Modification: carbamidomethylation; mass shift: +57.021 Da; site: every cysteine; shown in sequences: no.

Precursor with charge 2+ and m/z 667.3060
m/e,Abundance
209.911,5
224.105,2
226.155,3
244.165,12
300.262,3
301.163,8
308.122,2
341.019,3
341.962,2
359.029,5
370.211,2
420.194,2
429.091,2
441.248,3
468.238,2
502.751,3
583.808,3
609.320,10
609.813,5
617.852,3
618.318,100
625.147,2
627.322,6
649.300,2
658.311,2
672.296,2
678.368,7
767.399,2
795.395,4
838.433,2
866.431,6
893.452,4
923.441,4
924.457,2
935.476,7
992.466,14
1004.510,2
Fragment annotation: y2 at 244.17; b3 at 301.16; b7 at 609.32; b8 at 795.40; b9 at 866.43; b10 at 923.44; y2-H2O at 226.16; y4-H3PO4 at 370.21; y5-H3PO4 at 441.25; y6-H3PO4 at 627.32; y9-H3PO4 at 838.43; y10-H3PO4 at 935.48; y10-H3PO4++ at 468.24; b11-H3PO4 at 992.47; a8 at 767.40; precursor-H3PO4++ at 618.32; precursor-H2O++ at 658.31
Top hit: GSRPGPGWAGS[Phospho]PK
ID confidence: near certain
Chemical formula: C55H85N18O19P
Mass error: -0.1 ppm
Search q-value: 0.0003
Protein match: Protein FAM193B (FAM193B, Q96PV7)
Residues: 775-787
Observed mass: 1332.597 Da

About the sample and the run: The sample was taken from Homo sapiens. Recorded for this sample: strain: Jurkat (CD22BBz CAR clone) co-incubated with NALM6; material: cells; time: 15 min co-incubation; extract: phosphopeptides (TiO2 and Fe-NTA enrichment); fraction: high pH fraction 5. Cleavage enzyme: trypsin. The peptide ions were fragmented by HCD; the mass spectrometer was Q Exactive HF-X.